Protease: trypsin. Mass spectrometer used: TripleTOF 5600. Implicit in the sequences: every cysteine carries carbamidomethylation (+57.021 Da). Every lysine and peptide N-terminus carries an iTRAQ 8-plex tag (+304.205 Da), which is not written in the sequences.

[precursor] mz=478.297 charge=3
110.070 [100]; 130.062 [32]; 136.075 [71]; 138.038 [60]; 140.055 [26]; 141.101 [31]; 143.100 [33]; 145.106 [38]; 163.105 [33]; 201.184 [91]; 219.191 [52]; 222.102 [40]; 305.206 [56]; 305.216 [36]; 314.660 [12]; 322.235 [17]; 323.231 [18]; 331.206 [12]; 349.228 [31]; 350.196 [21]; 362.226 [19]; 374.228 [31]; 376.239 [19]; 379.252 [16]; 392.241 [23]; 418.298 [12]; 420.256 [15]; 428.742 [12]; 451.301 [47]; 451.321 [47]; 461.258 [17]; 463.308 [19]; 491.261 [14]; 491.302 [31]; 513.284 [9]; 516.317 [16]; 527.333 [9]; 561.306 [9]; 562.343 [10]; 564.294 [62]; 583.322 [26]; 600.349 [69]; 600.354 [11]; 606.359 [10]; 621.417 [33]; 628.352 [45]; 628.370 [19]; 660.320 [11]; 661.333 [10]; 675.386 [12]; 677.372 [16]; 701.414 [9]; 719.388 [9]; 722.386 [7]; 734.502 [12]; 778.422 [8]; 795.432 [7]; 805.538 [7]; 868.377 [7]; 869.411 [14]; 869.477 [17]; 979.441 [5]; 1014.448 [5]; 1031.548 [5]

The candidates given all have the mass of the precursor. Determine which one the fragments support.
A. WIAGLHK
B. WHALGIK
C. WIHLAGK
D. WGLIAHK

Option B, WHALGIK.

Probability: 99%
Matched peaks:
m/z 451.321: y1
m/z 621.417: y3
m/z 734.502: y4
m/z 805.538: y5
m/z 491.302: b1
m/z 628.352: b2
m/z 350.196: b3^2
m/z 869.477: b5
m/z 463.308: a1
m/z 600.354: a2
m/z 110.070: H immonium
m/z 305.206: tag ion